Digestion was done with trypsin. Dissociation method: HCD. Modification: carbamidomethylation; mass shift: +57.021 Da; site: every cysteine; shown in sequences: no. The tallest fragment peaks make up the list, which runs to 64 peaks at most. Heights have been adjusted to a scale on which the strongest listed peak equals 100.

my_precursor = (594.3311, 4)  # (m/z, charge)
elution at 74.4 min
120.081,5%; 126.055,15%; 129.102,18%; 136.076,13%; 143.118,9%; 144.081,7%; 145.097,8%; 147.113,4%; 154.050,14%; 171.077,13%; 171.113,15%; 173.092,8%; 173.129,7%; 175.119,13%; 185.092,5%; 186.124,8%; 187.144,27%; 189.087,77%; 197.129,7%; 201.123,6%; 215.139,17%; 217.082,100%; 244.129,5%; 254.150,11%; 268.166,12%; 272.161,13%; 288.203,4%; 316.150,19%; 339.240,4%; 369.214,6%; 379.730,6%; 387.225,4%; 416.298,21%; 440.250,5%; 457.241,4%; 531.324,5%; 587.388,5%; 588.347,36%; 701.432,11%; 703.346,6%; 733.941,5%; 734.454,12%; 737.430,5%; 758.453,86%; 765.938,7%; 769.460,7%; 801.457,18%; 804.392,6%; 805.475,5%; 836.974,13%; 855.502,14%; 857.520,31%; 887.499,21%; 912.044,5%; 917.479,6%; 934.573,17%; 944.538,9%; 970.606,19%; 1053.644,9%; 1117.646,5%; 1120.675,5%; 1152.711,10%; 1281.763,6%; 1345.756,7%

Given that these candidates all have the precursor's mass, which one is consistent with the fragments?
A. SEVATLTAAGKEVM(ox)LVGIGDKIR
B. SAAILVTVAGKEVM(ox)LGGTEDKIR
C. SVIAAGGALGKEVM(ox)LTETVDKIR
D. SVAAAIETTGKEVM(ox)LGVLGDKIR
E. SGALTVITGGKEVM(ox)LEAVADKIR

Answer A: SEVATLTAAGKEVM(ox)LVGIGDKIR.

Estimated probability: 0.99
Ion assignments: 143.118 = internal VA-CO; 145.097 = internal AT-CO; 171.113 = internal VA; 173.092 = internal AT; 175.119 = y1; 186.124 = internal GK; 187.144 = internal TL-CO; 189.087 = a2; 197.129 = internal TL-H2O; 215.139 = internal TL; 217.082 = b2; 244.129 = internal DK; 254.150 = internal VAT-H2O; 272.161 = internal VAT; 288.203 = y2; 316.150 = b3; 379.730 = y7++; 387.225 = internal ATLT; 416.298 = y3; 531.324 = y4; 588.347 = y5; 701.432 = y6; 733.941 = y14-CH4SO++; 737.430 = y13++; 758.453 = y7; 765.938 = y14++; 769.460 = y15-CH4SO++; 801.457 = y15++; 836.974 = y16++; 855.502 = y17-CH4SO++; 857.520 = y8; 887.499 = y17++; 970.606 = y9; 1053.644 = y10-CH4SO; 1117.646 = y10; 1152.711 = y11-CH4SO; 1345.756 = y12